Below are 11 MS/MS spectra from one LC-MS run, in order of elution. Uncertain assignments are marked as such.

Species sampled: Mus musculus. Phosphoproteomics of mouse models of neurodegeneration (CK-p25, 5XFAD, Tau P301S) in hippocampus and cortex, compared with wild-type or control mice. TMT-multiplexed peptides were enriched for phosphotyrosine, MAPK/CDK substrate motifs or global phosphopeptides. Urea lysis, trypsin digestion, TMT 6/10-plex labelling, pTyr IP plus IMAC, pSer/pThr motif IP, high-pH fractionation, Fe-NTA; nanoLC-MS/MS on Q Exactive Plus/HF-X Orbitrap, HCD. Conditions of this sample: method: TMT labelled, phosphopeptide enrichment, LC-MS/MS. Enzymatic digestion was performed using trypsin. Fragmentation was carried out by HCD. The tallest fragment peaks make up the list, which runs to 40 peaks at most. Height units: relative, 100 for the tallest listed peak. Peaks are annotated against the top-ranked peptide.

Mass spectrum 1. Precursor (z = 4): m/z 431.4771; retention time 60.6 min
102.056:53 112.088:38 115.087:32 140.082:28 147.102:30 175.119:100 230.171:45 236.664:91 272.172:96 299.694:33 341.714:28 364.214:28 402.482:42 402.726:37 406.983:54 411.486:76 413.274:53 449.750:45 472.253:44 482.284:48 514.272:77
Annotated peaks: E immonium 102.06; R-17 immonium 112.09; y1 175.12; cleaved tag 230.17; y2 272.17; y5^2 299.69; b4-98^2 341.71; y6^2 364.21; precursor-98^4 406.98; b6-98^2 449.75; y8^2 472.25; y4-17 482.28; b7-98^2 514.27
Candidate: [+229.1629]-RNLS[+79.9663]SEEVARPR, very likely
Chemical formula: C65[13C]4H121N23[15N]O25P
Share of listed intensity explained: 64%
Protein match: SH3-containing GRB2-like protein 3-interacting protein 1 (Sgip1, Q8VD37)
Species: Mus musculus
Residues whose order the peaks leave open: R1-S4, S5-E6, V8-R10

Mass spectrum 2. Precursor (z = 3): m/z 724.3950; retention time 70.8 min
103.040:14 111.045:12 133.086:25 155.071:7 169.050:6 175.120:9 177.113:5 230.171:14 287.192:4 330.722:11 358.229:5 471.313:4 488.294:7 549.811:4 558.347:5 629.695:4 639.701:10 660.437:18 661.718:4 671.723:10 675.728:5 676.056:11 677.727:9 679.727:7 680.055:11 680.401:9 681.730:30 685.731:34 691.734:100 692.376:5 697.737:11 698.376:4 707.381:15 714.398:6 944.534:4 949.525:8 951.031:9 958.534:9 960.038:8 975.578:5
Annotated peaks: y1 175.12; cleaved tag 230.17; b1 287.19; y4^2 330.72; b2 358.23; b3 471.31; y7^2 488.29; b9-98^2 549.81; b4 558.35; y4 660.44; y10^2 680.40; precursor-98^3 691.73; b12-98^2 707.38; b6-98 714.40; y7 975.58
Candidate: [+229.1629]-GALSSS[+79.9663]LRDLSDAGK[+229.1629]R, toss-up; or [+229.1629]-GALSS[+79.9663]SLRDLSDAGK[+229.1629]R, long shot
Positional isomers that this scan does not fully resolve.
Protein match: IQ motif and SEC7 domain-containing protein 2 (Iqsec2, Q5DU25)
Species: Mus musculus

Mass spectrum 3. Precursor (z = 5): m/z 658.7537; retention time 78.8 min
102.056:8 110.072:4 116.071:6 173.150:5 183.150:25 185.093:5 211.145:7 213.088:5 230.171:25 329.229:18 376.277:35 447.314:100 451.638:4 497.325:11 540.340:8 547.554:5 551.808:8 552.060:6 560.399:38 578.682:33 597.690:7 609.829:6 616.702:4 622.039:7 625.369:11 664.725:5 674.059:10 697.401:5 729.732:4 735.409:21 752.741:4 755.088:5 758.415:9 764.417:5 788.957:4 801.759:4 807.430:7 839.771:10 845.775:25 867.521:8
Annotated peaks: E immonium 102.06; H immonium 110.07; int. PL-28 183.15; int. DP-28 185.09; int. PL 211.15; int. DP 213.09; cleaved tag 230.17; y4^2 329.23; y1 376.28; y2 447.31; b6^3 451.64; b7^3 497.33; b8^3 540.34; y3 560.40; b9^3 578.68; b10^3 597.69; b12^3 674.06; b9^2 867.52
Candidate: [+229.1629]-TLK[+229.1629]GHK[+229.1629]HEDGTQS[+79.9663]DSEDPLAK[+229.1629], long shot; or [+229.1629]-TLK[+229.1629]GHK[+229.1629]HEDGTQSDS[+79.9663]EDPLAK[+229.1629], long shot; or [+229.1629]-TLK[+229.1629]GHK[+229.1629]HEDGT[+79.9663]QSDSEDPLAK[+229.1629], long shot
Positional isomers that this scan does not fully resolve.
Protein match: Centrosomal protein of 170 kDa protein B (Cep170b, Q80U49)
Species: Mus musculus

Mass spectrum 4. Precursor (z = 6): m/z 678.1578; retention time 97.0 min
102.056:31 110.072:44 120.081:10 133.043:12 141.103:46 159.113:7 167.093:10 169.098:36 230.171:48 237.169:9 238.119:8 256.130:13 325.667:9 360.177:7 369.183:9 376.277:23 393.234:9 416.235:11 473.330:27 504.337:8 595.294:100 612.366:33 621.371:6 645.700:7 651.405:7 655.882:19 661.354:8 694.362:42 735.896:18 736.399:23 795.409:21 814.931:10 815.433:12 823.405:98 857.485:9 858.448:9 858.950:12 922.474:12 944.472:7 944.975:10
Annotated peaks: E immonium 102.06; H immonium 110.07; F immonium 120.08; C(cam) immonium 133.04; int. PA-28 141.10; int. PA 169.10; cleaved tag 230.17; int. PAS-18 238.12; int. PAS 256.13; y1 376.28; b1 393.23; y2 504.34; b3 595.29; y8-98^2 612.37; y3 651.41; y9-98^2 655.88; y8^2 661.35; b4 694.36; y10-98^2 735.90; y10-98^2 13C 736.40; a5 795.41; y12-98^2 814.93; y12-98^2 13C 815.43; b5 823.41; y5-98 857.49; y13-98^2 858.45; y13-98^2 13C 858.95; b6 922.47; y15-98^2 944.47; y15-98^2 13C 944.98
Candidate: [+229.1629]-YSDVEVPASVTGHSFASDGDSGTC[+57.0215]SPLRHS[+79.9663]FQK[+229.1629], likely; or [+229.1629]-YSDVEVPASVTGHSFASDGDSGTC[+57.0215]S[+79.9663]PLRHSFQK[+229.1629], long shot
Positional isomers that this scan does not fully resolve.
Protein match: Alpha-adducin (Add1, Q9QYC0)
Species: Mus musculus

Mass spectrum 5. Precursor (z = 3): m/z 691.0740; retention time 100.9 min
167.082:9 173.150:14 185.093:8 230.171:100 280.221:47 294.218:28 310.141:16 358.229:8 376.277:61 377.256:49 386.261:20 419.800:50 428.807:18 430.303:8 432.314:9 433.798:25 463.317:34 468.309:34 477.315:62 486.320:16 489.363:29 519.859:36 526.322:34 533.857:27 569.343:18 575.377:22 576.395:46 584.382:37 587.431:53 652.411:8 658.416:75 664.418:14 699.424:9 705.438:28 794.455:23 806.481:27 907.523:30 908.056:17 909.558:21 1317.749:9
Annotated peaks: cleaved tag 230.17; b1^2 294.22; y1 376.28; b3-98^2 377.26; b4-98^2 433.80; b5-98^2 477.32; y2 489.36; b6-98^2 533.86; y3 576.40; b7-98^2 584.38; b1 587.43; precursor-98^3 658.42; b9-98^2 699.42; y4 705.44; y5 806.48; y6 907.52
Candidate: [+229.1629]-K[+229.1629]PS[+79.9663]ISITTESLK[+229.1629], very likely; or [+229.1629]-K[+229.1629]PSIS[+79.9663]ITTESLK[+229.1629], long shot
Positional isomers that this scan does not fully resolve.
Chemical formula: C81[13C]12H163N17[15N]3O29P
Share of listed intensity explained: 58%
Protein match: Apoptotic chromatin condensation inducer in the nucleus (Acin1, Q9JIX8)
Species: Mus musculus
Residues whose order the peaks leave open: P2-I6

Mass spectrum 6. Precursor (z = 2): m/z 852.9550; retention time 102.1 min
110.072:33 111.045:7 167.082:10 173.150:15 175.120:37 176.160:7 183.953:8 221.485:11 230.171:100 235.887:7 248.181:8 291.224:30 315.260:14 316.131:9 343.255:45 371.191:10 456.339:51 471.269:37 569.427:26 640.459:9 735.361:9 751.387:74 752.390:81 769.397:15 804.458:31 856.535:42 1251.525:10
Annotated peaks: y1 175.12; cleaved tag 230.17; a1 315.26; b1 343.26; b2 456.34; y4 471.27; b3 569.43; b4 640.46; y8-98 751.39; b6 856.54
Candidate: [+229.1629]-LLLATDPGGS[+79.9663]PAQR, near certain
Chemical formula: C68[13C]4H123N19[15N]O25P
Share of listed intensity explained: 59%
Protein match: Alpha-tubulin N-acetyltransferase 1 (Atat1, Q8K341)
Species: Mus musculus
Residues whose order the peaks leave open: T5-D6, P7-S10, P11-Q13

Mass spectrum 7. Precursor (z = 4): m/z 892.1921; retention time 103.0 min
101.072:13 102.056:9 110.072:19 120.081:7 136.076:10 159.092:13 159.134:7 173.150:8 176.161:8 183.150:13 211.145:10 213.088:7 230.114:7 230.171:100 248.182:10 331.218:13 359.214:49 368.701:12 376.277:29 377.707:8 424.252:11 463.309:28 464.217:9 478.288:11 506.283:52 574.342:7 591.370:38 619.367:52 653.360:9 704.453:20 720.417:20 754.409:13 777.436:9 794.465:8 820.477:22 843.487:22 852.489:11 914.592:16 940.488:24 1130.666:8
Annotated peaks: Q immonium 101.07; E immonium 102.06; H immonium 110.07; W immonium 159.09; cleaved tag 230.17; b5-18^2 368.70; y1 376.28; b5^2 377.71; b2 424.25; y2 463.31; y3-17 574.34; y3 591.37; b4 653.36; y4 704.45; b5 754.41; y6 914.59; b6 940.49; y8 1130.67
Candidate: [+229.1629]-GHTQTWPDTSS[+79.9663]PEVM[+15.9949]QTQVESPLLQSK[+229.1629], toss-up; or [+229.1629]-GHTQTWPDTS[+79.9663]SPEVM[+15.9949]QTQVESPLLQSK[+229.1629], long shot; or [+229.1629]-GHTQTWPDT[+79.9663]SSPEVM[+15.9949]QTQVESPLLQSK[+229.1629], long shot; or [+229.1629]-GHTQTWPDTSSPEVM[+15.9949]QT[+79.9663]QVESPLLQSK[+229.1629], long shot
Positional isomers that this scan does not fully resolve.
Protein match: Serine/arginine repetitive matrix protein 2 (Srrm2, Q8BTI8)
Species: Mus musculus

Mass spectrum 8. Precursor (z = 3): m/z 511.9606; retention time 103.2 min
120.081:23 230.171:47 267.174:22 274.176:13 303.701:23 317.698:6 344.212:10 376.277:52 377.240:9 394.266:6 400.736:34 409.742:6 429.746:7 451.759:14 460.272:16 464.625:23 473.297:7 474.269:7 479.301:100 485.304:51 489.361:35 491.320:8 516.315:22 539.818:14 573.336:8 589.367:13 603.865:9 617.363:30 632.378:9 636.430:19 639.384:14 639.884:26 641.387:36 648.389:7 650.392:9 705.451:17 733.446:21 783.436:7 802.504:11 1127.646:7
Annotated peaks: F immonium 120.08; cleaved tag 230.17; b2^2 267.17; b3^2 317.70; y1 376.28; b1 377.24; b5-98^2 400.74; b6-98^2 474.27; precursor-98^3 479.30; y2 489.36; b2-17 516.32; b3-17 617.36; y3 636.43; y4-98 705.45; y5-98 802.50
Candidate: [+229.1629]-FRTPS[+79.9663]FLK[+229.1629], near certain
Chemical formula: C64[13C]8H115N14[15N]2O18P
Share of listed intensity explained: 54%
Residues whose order the peaks leave open: P4-S5

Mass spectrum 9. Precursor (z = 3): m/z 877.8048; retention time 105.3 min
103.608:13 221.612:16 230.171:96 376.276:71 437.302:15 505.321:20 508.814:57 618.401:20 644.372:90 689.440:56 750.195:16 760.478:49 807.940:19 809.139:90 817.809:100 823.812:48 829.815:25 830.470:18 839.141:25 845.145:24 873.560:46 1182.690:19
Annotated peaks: cleaved tag 230.17; y1 376.28; y2 505.32; b6^2 508.81; y3 618.40; b9-98^2 644.37; y4 689.44; y5 760.48; precursor-98^3 845.15; y6 873.56; y9-64 1182.69
Candidate: [+229.1629]-GSLGK[+229.1629]DTTS[+79.9663]PM[+15.9949]ELAALEK[+229.1629], likely; or [+229.1629]-GSLGK[+229.1629]DTT[+79.9663]SPM[+15.9949]ELAALEK[+229.1629], long shot; or [+229.1629]-GSLGK[+229.1629]DT[+79.9663]TSPM[+15.9949]ELAALEK[+229.1629], long shot
Positional isomers that this scan does not fully resolve.
Protein match: Phosphofurin acidic cluster sorting protein 1 (Pacs1, Q8K212)
Species: Mus musculus

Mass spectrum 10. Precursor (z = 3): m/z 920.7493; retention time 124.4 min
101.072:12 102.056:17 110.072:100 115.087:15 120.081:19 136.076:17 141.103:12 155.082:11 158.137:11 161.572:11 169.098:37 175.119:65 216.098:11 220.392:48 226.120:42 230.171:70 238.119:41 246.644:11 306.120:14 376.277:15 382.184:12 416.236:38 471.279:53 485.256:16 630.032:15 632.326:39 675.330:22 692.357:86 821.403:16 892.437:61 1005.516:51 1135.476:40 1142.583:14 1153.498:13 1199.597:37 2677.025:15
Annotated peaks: Q immonium 101.07; E immonium 102.06; H immonium 110.07; F immonium 120.08; y1 175.12; int. SQ 216.10; cleaved tag 230.17; b2 416.24; b3-98 485.26; b4-98 632.33; y5-17 675.33; y5 692.36; y6 821.40; y7 892.44; y8 1005.52; b9-98 1135.48; y9 1142.58; y10 1199.60
Candidate: [+229.1629]-ADS[+79.9663]FSEGDDLSQGHLAEPC[+57.0215]FLR, very likely; or [+229.1629]-ADSFS[+79.9663]EGDDLSQGHLAEPC[+57.0215]FLR, long shot
Positional isomers that this scan does not fully resolve.
Chemical formula: C112[13C]4H176N30[15N]O43PS
Share of listed intensity explained: 64%
Protein match: Brain-enriched guanylate kinase-associated protein (Begain, Q68EF6)
Species: Mus musculus
Residues whose order the peaks leave open: A1-D2, S3-Q12, P18-L21

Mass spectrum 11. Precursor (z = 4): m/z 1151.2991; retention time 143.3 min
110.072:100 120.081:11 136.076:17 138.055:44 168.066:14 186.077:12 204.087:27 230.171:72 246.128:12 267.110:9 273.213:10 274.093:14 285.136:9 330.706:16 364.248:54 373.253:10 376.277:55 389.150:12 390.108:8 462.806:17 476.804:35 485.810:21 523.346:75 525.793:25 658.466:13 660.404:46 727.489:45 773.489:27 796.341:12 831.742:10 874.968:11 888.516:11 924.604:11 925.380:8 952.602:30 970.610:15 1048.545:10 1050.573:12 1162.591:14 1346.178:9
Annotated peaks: H immonium 110.07; F immonium 120.08; Y immonium 136.08; cleaved tag 230.17; int. EH 267.11; a1 273.21; int. HF 285.14; y3^2 330.71; b3-98^2 364.25; y1 376.28; int. C[+57.0215]LD 389.15; int. NC[+57.0215]D 390.11; b5-98^2 476.80; y2 523.35; b5^2 525.79; b2 658.47; y3 660.40; b3-98 727.49; y4 773.49; y5 888.52; b5-98 952.60; y6 1048.55; b5 1050.57; y7 1162.59
Candidate: [+229.1629]-AK[+229.1629]S[+79.9663]PQPPVEEEDEHFDDTVVC[+57.0215]LDTYNC[+57.0215]DLHFK[+229.1629], very likely
Chemical formula: C190[13C]12H305N45[15N]3O68PS2
Share of listed intensity explained: 74%
Protein match: Heterogeneous nuclear ribonucleoprotein U (Hnrnpu, Q8VEK3)
Species: Mus musculus
Residues whose order the peaks leave open: A1-K2, S3-Q5, P6-Y25